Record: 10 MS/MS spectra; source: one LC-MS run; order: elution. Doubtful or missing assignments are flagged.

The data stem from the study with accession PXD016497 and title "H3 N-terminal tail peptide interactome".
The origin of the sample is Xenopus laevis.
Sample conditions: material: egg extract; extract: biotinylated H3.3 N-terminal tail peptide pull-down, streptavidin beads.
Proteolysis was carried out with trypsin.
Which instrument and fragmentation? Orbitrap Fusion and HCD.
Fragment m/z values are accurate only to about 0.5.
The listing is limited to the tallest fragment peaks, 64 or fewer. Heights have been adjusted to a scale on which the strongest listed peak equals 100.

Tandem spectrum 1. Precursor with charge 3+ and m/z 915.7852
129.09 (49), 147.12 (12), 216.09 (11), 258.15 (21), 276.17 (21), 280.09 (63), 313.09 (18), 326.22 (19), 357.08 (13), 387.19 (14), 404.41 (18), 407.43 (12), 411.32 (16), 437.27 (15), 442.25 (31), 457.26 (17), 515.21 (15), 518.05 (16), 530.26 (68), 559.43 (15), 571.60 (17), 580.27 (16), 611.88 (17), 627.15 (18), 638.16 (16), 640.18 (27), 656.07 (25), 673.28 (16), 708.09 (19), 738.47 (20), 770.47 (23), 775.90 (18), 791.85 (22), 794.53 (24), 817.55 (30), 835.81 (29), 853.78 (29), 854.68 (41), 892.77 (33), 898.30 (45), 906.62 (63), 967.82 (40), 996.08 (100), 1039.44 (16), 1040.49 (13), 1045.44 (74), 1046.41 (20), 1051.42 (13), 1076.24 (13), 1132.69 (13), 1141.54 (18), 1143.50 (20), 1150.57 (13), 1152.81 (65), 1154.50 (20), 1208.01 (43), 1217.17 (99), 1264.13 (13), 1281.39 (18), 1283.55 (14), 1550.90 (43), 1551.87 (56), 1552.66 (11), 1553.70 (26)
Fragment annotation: 147.12 -> y(1) +K | 276.17 -> y(2) +E | 1039.44 -> y(11) | 1154.50 -> y(12) +N(+0.98) | 1283.55 -> y(13) +E | 967.82 -> y(20)^2 | 996.08 -> y(21)^2 +G | 1045.44 -> y(22)^2 +V | 1152.81 -> y(24)^2 +TL | 1217.17 -> y(25)^2 +E | 1281.39 -> y(26)^2 +K | 313.09 -> b(3) +ALK | 442.25 -> b(4) +E | 853.78 -> b(17)^2 | 1150.57 -> b(24)^2 | 129.09 -> y(1)-H2O | 258.15 -> y(2)-H2O | 1143.50 -> y(24)-H2O^2 | 1141.54 -> b(24)-H2O^2 | 515.21 -> y(5)-H2O or a(5) | 738.47 -> b(7)-NH3 or b(23)^3 | 794.53 -> y(8) or b(8)-H2O | 1040.49 -> y(11) 13C
Assignment: ALKETLVGGSSGFSKEN(+0.98)GSTSSSSAVEK
Reliability: 0.85
Other contenders: other (0.15)

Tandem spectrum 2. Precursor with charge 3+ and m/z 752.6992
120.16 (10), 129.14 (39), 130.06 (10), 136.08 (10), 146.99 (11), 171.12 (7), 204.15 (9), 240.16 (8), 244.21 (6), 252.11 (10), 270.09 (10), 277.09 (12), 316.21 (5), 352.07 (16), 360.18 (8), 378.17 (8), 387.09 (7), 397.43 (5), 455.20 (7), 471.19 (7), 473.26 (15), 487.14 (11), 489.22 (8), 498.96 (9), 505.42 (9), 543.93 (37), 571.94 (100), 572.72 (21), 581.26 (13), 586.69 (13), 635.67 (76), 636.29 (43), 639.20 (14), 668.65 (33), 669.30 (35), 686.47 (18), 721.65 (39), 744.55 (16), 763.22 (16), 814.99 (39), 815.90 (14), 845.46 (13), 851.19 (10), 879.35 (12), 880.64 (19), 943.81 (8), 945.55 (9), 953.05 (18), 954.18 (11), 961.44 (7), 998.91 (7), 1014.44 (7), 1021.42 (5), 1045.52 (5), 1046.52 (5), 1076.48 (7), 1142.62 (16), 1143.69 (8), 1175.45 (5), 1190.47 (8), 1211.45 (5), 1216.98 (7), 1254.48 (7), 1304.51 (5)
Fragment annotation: 146.99 -> y(1) +K | 204.15 -> y(2) +G | 489.22 -> y(5) +PST | 845.46 -> y(8) +LRS | 1045.52 -> y(10) +TV | 1142.62 -> y(11) +P | 571.94 -> y(11)^2 | 686.47 -> y(13)^2 +ND | 814.99 -> y(15)^2 +KE | 543.93 -> y(15)^3 | 879.35 -> y(16)^2 +E | 586.69 -> y(16)^3 | 953.05 -> y(17)^2 +F | 635.67 -> y(17)^3 | 668.65 -> y(18)^3 +V | 352.07 -> b(3) +TC(+47.98)V | 498.96 -> b(4) +F | 1211.45 -> b(10) | 763.22 -> b(13)^2 +TVL | 129.14 -> y(1)-H2O | 120.16 -> imm(F) | 1143.69 -> y(11) 13C
Assignment: TC(+47.98)VFEKENDPTVLRSPSTGK
Reliability: 0.85
Other contenders: other (0.15)

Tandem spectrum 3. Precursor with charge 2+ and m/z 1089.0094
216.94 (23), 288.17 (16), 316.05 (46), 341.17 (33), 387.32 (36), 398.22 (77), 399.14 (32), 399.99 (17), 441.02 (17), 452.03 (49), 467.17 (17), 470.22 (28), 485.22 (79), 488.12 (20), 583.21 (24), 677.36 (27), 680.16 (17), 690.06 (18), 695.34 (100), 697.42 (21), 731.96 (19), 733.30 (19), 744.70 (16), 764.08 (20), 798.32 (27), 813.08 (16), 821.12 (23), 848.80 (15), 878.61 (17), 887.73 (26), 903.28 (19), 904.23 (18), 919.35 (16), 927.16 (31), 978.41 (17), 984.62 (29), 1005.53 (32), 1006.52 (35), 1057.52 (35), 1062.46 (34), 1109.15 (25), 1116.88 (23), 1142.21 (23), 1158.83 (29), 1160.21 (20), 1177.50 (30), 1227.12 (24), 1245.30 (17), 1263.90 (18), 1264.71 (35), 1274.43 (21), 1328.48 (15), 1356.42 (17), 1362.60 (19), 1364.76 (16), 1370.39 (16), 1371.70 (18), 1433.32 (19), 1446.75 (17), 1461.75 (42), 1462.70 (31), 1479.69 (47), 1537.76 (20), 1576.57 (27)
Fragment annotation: 341.17 -> y(3) +PPK | 398.22 -> y(4) +G | 485.22 -> y(5) +S | 695.34 -> y(7) +PI | 919.35 -> y(9) +GS(+79.97) | 1006.52 -> y(10) +S | 1274.43 -> y(13) +NGP | 731.96 -> y(15)^2 +TS | 1576.57 -> y(16) +N | 216.94 -> b(2) +TD | 316.05 -> b(3) +V | 387.32 -> b(4) +A | 488.12 -> b(5) +T | 903.28 -> b(9) | 467.17 -> y(5)-H2O | 677.36 -> y(7)-H2O | 1005.53 -> y(11)-H3PO4 | 1062.46 -> y(12)-H3PO4 | 1364.76 -> y(15)-H3PO4 | 470.22 -> b(5)-H2O | 583.21 -> b(6)-H2O | 697.42 -> b(7)-H2O | 798.32 -> b(8)-H2O | 288.17 -> a(3)
Assignment: TDVATLNTSNGPSGS(+79.97)PISGPPK
Reliability: 0.95
Other contenders: -

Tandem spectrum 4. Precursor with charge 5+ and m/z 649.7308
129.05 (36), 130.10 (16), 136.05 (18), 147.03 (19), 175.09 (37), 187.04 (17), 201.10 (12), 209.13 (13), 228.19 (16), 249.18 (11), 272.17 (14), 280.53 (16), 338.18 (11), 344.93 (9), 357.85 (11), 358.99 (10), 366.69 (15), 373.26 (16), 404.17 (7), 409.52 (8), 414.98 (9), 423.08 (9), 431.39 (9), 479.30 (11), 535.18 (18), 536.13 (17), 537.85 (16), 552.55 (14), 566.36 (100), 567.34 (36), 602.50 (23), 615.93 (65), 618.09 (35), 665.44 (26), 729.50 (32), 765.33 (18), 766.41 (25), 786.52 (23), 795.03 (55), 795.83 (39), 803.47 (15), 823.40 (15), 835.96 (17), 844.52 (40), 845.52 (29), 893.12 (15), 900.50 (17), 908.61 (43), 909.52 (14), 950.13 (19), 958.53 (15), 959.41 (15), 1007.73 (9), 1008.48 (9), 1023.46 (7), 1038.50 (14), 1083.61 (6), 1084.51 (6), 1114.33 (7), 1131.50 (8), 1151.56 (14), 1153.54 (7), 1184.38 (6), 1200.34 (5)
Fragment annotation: 175.09 -> y(1) +R | 479.30 -> y(7)^2 | 729.50 -> y(12)^2 | 795.03 -> y(13)^2 +M | 844.52 -> y(14)^2 +V | 908.61 -> y(15)^2 +Q | 1007.73 -> y(17)^2 +VV | 1200.34 -> y(21)^2 | 366.69 -> b(7)^2 | 537.85 -> b(10)^2 +LND | 1131.50 -> b(11) +G | 566.36 -> b(11)^2 | 615.93 -> b(12)^2 +V | 665.44 -> b(13)^2 +V | 1114.33 -> b(11)-NH3 | 209.13 -> a(2) | 280.53 -> b(5)^2 or y(4)^2 | 423.08 -> b(4) or b(8)^2
Assignment: HVDAHATLNDGVVVQVMGELSNNRQPMRR picked at isotope +1
Reliability: 0.98
Other contenders: -

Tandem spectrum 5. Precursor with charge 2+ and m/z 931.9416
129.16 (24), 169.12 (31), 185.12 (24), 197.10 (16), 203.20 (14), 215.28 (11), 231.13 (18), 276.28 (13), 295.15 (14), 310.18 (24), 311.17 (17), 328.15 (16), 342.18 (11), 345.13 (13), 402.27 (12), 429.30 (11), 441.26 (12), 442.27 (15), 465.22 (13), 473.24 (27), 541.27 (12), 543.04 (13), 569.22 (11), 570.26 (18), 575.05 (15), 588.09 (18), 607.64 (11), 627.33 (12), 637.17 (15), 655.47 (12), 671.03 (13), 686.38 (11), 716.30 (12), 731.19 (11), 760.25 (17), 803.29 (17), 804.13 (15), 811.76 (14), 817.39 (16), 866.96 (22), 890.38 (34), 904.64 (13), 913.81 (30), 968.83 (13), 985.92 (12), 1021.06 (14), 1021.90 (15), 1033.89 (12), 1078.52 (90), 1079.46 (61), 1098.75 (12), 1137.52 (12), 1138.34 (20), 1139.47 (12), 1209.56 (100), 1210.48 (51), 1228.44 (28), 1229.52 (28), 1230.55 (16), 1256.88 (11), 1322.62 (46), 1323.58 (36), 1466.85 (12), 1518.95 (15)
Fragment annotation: 473.24 -> y(4) | 716.30 -> y(6) +QN(+0.98) | 803.29 -> y(7) +S | 890.38 -> y(8) +S | 1078.52 -> y(10) +GM | 1209.56 -> y(11) +M | 1322.62 -> y(12) +L | 231.13 -> b(2) +TE | 345.13 -> b(3) +N | 442.27 -> b(4) +P | 541.27 -> b(5) +V | 570.26 -> y(5)-H2O | 328.15 -> b(3)-NH3 | 203.20 -> a(2) | 1079.46 -> y(10) 13C | 1210.48 -> y(11) 13C | 1323.58 -> y(12) 13C
Assignment: TENPVLMGMSSQN(+0.98)GQLR
Reliability: 0.90
Other contenders: TENPVLMGMSSQ(+0.98)NGQLR (0.10)
These differ only in where the modification sits.

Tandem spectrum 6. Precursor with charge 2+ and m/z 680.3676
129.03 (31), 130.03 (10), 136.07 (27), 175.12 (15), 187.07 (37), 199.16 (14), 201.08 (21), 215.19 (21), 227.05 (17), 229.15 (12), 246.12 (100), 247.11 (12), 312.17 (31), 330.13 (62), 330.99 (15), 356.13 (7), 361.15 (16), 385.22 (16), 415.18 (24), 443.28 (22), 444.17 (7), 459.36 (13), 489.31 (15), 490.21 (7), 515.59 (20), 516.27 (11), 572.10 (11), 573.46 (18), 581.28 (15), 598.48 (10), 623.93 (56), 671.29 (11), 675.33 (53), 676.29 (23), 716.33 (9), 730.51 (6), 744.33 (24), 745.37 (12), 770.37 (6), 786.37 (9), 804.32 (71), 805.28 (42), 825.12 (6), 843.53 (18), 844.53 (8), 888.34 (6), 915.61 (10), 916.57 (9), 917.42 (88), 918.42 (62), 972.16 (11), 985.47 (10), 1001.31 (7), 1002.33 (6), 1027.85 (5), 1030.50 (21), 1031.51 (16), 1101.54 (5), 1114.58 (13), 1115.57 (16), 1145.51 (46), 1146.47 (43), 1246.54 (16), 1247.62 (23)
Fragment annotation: 175.12 -> y(1) +R | 246.12 -> y(2) +A | 361.15 -> y(3) +D | 489.31 -> y(4) +K | 675.33 -> y(5) +W | 804.32 -> y(6) +E | 917.42 -> y(7) +L | 459.36 -> y(7)^2 | 1030.50 -> y(8) +I | 516.27 -> y(8)^2 | 1145.51 -> y(9) +D | 573.46 -> y(9)^2 | 1246.54 -> y(10) +T | 623.93 -> y(10)^2 | 215.19 -> b(2) +IT | 330.13 -> b(3) +D | 443.28 -> b(4) +I | 1114.58 -> b(9) | 229.15 -> y(2)-NH3 | 786.37 -> y(6)-H2O | 312.17 -> b(3)-H2O | 187.07 -> a(2) | 415.18 -> a(4) | 671.29 -> prec-H2O^2 | 444.17 -> b(4) 13C | 490.21 -> y(4) 13C | 676.29 -> y(5) 13C | 805.28 -> y(6) 13C | 918.42 -> y(7) 13C | 1031.51 -> y(8) 13C
Assignment: ITDILEWKDAR
Reliability: 0.99
Other contenders: -

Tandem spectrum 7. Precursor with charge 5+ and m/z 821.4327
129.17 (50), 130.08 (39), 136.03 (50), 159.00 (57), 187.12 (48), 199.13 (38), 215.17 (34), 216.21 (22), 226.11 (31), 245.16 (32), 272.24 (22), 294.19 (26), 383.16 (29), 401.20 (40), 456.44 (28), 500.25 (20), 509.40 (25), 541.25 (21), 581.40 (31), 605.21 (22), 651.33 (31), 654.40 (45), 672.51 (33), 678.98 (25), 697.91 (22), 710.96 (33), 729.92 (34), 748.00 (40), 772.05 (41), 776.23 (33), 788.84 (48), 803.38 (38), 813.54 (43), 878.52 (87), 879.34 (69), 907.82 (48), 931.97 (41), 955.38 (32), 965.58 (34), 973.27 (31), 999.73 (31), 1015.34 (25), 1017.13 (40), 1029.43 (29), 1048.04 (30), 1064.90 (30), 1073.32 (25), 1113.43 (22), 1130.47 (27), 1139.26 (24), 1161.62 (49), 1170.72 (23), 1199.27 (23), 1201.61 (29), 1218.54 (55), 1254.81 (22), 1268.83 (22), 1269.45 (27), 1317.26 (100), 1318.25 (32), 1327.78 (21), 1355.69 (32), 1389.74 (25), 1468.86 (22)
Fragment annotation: 294.19 -> y(2) +FK | 965.58 -> y(8) | 1161.62 -> y(10) +PV | 581.40 -> y(10)^2 | 1218.54 -> y(21)^2 | 1268.83 -> y(22)^2 +T | 1317.26 -> y(23)^2 +P | 878.52 -> y(23)^3 | 215.17 -> b(2) +IT | 401.20 -> b(3) +W | 605.21 -> b(11)^2 | 1355.69 -> b(12) +F | 1468.86 -> b(13) +I | 129.17 -> y(1)-H2O | 383.16 -> b(3)-H2O | 187.12 -> a(2) | 1327.78 -> a(12) | 136.03 -> imm(Y) | 159.00 -> imm(W)
Assignment: ITWLAETPKAPFIPTSCVNYDHLITKPVLGKEEDFK picked at isotope +2
Reliability: 0.50
Other contenders: ITWLAETPKAPFIPTSCVN(+0.98)YDHLITKPVLGKEEDFK picked at isotope +1 (0.40)
The 1 Da shift has two readings: isotope or deamidation.

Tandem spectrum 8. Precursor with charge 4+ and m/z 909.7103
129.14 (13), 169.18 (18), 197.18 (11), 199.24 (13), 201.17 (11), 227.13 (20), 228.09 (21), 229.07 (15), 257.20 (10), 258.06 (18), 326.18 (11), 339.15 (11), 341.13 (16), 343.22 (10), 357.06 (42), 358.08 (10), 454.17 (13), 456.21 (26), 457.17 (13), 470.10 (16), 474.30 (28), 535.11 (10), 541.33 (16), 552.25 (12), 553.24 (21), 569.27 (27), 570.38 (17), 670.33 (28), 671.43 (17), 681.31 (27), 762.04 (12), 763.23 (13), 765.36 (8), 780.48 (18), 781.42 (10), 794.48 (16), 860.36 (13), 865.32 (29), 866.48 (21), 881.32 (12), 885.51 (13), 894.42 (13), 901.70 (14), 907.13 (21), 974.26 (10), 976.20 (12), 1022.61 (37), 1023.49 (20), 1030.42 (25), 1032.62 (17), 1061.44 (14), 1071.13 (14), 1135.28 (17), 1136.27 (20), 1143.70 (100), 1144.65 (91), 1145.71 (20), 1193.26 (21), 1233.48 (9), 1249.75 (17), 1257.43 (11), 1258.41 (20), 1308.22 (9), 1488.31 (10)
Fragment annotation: 474.30 -> y(4) | 670.33 -> y(6) +PV | 1030.42 -> y(17)^2 | 1143.70 -> y(19)^2 +PE | 1193.26 -> y(20)^2 +V | 357.06 -> b(3) +VEQ | 456.21 -> b(4) +V | 569.27 -> b(5) +L | 765.36 -> b(7) +PV | 894.42 -> b(8) +E | 1249.75 -> b(11) +QVQ | 257.20 -> y(2)-H2O | 258.06 -> y(2)-NH3 | 780.48 -> y(7)-H2O | 339.15 -> b(3)-H2O | 552.25 -> b(5)-NH3 | 201.17 -> a(2) | 541.33 -> a(5) | 1022.61 -> b(9) or y(26)^3 | 358.08 -> b(3) 13C
Assignment: VEQVLPVEQVQVPEPERFELEMDDQPVAQQK picked at isotope +2
Reliability: 0.90
Other contenders: -

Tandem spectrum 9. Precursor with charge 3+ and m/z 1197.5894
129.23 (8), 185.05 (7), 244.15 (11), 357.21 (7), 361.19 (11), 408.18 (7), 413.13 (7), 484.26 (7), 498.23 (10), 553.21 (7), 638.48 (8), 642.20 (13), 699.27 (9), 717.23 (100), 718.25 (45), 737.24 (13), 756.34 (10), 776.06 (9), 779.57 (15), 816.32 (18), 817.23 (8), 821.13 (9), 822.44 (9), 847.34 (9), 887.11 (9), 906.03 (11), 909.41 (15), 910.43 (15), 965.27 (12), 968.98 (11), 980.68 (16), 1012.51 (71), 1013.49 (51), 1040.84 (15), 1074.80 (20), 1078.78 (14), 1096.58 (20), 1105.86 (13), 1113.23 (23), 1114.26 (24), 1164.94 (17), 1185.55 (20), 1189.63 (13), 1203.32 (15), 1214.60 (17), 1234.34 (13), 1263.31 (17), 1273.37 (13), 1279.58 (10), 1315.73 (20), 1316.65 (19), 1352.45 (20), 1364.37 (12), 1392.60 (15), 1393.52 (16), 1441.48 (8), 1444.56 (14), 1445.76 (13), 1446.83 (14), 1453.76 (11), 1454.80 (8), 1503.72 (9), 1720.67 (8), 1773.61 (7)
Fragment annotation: 717.23 -> y(7) | 816.32 -> y(8) +V | 1012.51 -> y(10) +PV | 1214.60 -> y(12) +TT | 1315.73 -> y(13) +T | 1444.56 -> y(14) +E | 779.57 -> y(15)^2 +I | 361.19 -> b(3) +TQM | 965.27 -> b(8) | 1279.58 -> b(11) +KAD | 1392.60 -> b(12) +L | 699.27 -> y(7)-H2O | 1096.58 -> y(11)-NH3 | 737.24 -> b(6)-H2O | 498.23 -> b(9)-H3PO4^2 | 847.34 -> b(16)-H3PO4^2 | 887.11 -> b(16)-H2O^2 | 1164.94 -> prec-H3PO4^3 | 718.25 -> y(7) 13C | 817.23 -> y(8) 13C | 1013.49 -> y(10) 13C | 1316.65 -> y(13) 13C | 1393.52 -> b(12) 13C
Assignment: TQMLNS(+79.97)PIKADLPSLTENIETTTPVVPADEASK
Reliability: 0.80
Other contenders: other (0.20)

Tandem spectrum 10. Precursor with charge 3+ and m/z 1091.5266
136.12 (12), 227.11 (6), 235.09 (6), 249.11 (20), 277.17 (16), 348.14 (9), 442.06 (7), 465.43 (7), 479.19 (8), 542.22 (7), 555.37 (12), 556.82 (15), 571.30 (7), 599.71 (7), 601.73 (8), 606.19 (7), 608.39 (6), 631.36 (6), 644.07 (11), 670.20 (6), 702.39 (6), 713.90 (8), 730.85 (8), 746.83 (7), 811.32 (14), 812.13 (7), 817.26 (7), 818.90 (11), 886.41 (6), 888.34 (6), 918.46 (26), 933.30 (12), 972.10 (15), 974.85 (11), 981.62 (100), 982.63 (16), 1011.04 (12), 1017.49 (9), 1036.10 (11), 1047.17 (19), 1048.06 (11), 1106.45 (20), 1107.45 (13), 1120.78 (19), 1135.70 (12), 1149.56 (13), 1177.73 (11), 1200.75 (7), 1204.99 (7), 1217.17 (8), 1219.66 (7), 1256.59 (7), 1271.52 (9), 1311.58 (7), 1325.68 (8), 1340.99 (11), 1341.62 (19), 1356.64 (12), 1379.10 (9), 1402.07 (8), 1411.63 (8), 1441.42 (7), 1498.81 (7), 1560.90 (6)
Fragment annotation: 918.46 -> y(8) | 1106.45 -> y(10) +ST | 1219.66 -> y(11) +L | 1356.64 -> y(12) +H | 933.30 -> y(18)^2 | 981.62 -> y(19)^2 +P | 1047.17 -> y(20)^2 +M | 1120.78 -> y(21)^2 +F | 1177.73 -> y(22)^2 +N | 1341.62 -> y(25)^2 +PDN(+0.98) | 1498.81 -> y(28)^2 +AED | 277.17 -> b(2) +IY | 348.14 -> b(3) +A | 1311.58 -> b(11) | 249.11 -> a(2) | 136.12 -> imm(Y) | 1107.45 -> y(10) 13C
Assignment: IYAEDPDN(+0.98)NFMPGAGPLLHLSTPPSDVFTR
Reliability: 0.50
Other contenders: IYAEDPDNN(+0.98)FMPGAGPLLHLSTPPSDVFTR (0.30); other (0.20)
These differ only in where the modification sits.